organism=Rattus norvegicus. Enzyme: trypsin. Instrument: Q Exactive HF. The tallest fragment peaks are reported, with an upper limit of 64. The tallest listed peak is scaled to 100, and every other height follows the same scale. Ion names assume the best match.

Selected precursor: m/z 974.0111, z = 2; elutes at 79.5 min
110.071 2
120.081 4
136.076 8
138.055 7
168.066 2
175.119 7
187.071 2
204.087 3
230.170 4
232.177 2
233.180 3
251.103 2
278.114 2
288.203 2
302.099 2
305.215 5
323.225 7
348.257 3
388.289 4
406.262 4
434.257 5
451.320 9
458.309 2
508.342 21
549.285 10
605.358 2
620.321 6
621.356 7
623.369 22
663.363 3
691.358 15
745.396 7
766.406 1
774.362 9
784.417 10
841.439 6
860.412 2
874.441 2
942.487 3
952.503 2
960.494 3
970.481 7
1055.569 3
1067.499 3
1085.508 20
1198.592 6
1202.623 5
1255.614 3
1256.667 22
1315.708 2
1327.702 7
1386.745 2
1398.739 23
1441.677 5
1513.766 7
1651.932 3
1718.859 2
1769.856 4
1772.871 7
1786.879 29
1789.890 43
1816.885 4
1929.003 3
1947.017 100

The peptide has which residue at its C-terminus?
Arginine (R).

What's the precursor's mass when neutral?
Multiplying (m/z − 1.00728) by 2 gives a neutral mass of 1946.008 Da.

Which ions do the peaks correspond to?
175.119	y1
745.396	y6
874.441	y7
1256.667	y11
1327.702	y12
1398.739	y13
1513.766	y14
434.257	b1
549.285	b2
620.321	b3
691.358	b4
960.494	b7
1202.623	b9
1315.708	b10
1386.745	b11
841.439	b6-18
942.487	b7-18
1055.569	b8-18
406.262	a1
663.363	a4
1947.017	parent
305.215	whole tag

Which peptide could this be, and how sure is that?
(tmtpro)-EDAAPATLELAAWER - 99%

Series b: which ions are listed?
b1, b2, b3, b4, b7, b9, b10 and b11.

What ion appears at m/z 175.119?
m/z: 175.119 | Ion: y1 | Description: the last residue (R), charge 1+